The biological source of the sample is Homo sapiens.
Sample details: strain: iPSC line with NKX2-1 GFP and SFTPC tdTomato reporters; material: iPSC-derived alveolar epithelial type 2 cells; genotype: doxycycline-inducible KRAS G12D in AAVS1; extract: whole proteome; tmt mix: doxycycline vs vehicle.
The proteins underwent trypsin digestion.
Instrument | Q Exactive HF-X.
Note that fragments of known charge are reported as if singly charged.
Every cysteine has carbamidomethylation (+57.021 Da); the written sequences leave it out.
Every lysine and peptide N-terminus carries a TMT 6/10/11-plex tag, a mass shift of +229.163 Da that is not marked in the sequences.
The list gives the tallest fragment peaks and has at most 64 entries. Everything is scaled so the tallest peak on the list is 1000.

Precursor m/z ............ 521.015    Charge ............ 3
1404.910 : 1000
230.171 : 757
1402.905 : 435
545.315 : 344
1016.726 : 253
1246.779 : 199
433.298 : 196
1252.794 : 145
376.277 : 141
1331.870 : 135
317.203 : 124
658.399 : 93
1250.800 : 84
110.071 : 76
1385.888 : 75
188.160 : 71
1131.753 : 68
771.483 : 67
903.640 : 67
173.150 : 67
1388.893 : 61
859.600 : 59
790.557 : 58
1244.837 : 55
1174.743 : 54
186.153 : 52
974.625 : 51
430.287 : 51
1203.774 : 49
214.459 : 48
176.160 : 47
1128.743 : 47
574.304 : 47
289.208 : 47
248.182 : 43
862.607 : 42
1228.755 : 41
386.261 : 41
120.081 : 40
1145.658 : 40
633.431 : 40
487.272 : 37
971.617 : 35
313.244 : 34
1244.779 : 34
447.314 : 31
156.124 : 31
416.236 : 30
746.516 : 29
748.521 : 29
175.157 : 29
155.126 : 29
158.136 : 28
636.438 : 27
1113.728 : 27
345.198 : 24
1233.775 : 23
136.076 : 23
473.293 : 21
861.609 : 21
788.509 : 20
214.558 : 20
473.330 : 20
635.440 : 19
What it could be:
- SLDILKGK - 99%
Formula: C63[13C]12H132N13[15N]3O18
Bond coverage: 7 of 7
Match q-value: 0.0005
From protein: Multifunctional protein CAD (CAD, P27708)
Measured neutral mass: 1560.023 Da
Stretches of unproven order: none
Marked peaks:
1404.910 : 1000 <n/a>
230.171 : 757 <tag ion>
1402.905 : 435 <n/a>
545.315 : 344 <b3>
1016.726 : 253 <y5>
1246.779 : 199 <n/a>
433.298 : 196 <y2>
1252.794 : 145 <n/a>
376.277 : 141 <y1>
1331.870 : 135 <n/a>
317.203 : 124 <b1>
658.399 : 93 <b4>
1250.800 : 84 <n/a>
110.071 : 76 <n/a>
1385.888 : 75 <n/a>
188.160 : 71 <n/a>
1131.753 : 68 <y6>
771.483 : 67 <b5>
903.640 : 67 <y4>
173.150 : 67 <n/a>
1388.893 : 61 <n/a>
859.600 : 59 <n/a>
790.557 : 58 <y3>
1244.837 : 55 <y7>
1174.743 : 54 <n/a>
186.153 : 52 <n/a>
974.625 : 51 <n/a>
430.287 : 51 <b2>
1203.774 : 49 <n/a>
214.459 : 48 <n/a>
176.160 : 47 <n/a>
1128.743 : 47 <b6>
574.304 : 47 <n/a>
289.208 : 47 <a1>
248.182 : 43 <n/a>
862.607 : 42 <n/a>
1228.755 : 41 <n/a>
386.261 : 41 <n/a>
120.081 : 40 <n/a>
1145.658 : 40 <n/a>
633.431 : 40 <n/a>
487.272 : 37 <n/a>
971.617 : 35 <n/a>
313.244 : 34 <n/a>
1244.779 : 34 <n/a>
447.314 : 31 <n/a>
156.124 : 31 <n/a>
416.236 : 30 <n/a>
746.516 : 29 <n/a>
748.521 : 29 <n/a>
175.157 : 29 <n/a>
155.126 : 29 <n/a>
158.136 : 28 <n/a>
636.438 : 27 <n/a>
1113.728 : 27 <n/a>
345.198 : 24 <n/a>
1233.775 : 23 <n/a>
136.076 : 23 <n/a>
473.293 : 21 <n/a>
861.609 : 21 <n/a>
788.509 : 20 <n/a>
214.558 : 20 <n/a>
473.330 : 20 <n/a>
635.440 : 19 <n/a>